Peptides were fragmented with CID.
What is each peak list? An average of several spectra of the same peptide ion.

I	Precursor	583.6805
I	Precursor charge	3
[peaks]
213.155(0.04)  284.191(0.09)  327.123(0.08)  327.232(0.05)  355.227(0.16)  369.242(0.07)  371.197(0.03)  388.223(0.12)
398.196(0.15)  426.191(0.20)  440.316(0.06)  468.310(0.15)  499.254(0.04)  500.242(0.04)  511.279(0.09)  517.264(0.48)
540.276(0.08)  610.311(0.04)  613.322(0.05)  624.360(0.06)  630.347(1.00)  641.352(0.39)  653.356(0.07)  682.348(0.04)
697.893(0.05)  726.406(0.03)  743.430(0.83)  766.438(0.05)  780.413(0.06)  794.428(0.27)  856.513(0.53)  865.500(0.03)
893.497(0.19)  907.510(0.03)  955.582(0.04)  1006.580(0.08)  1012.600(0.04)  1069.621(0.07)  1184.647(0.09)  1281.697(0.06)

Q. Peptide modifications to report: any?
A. Yes. Modification list: deamidation on N7.

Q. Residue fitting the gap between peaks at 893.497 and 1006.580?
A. Here the gap is 113.083, a match for leucine or isoleucine (L/I) with its residue mass of 113.084.

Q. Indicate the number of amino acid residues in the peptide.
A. Length: 17 residues.

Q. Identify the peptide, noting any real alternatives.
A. {"LVAALPN[Deamidated]GGVLLLENVR": 0.99}

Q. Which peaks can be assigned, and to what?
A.
* 213.155 = b2
* 284.191 = b3
* 327.123 = PN[Deamidated]GG internal
* 327.232 = a4
* 355.227 = b4
* 371.197 = y3-NH3
* 388.223 = y3
* 426.191 = PN[Deamidated]GGV internal
* 440.316 = a5
* 468.310 = b5
* 499.254 = y4-H2O
* 500.242 = y4-NH3
* 517.264 = y4
* 613.322 = y5-NH3
* 630.347 = y5
* 641.352 = y12++
* 697.893 = y13++
* 726.406 = y6-NH3
* 743.430 = y6
* 766.438 = a9
* 794.428 = b9
* 856.513 = y7
* 865.500 = a10
* 893.497 = b10
* 955.582 = y8
* 1006.580 = b11
* 1012.600 = y9
* 1069.621 = y10
* 1184.647 = y11
* 1281.697 = y12

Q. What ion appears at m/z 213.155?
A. Identity of m/z 213.155: b2 - the first 2 residues (LV), charge 1+.

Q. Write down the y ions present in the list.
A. y3, y4, y5, y6, y7, y8, y9, y10, y11, y12 and y13.

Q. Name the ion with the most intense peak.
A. m/z 630.347 = y5; the last 5 residues (LENVR), charge 1+.

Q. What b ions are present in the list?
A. b2, b3, b4, b5, b9, b10 and b11.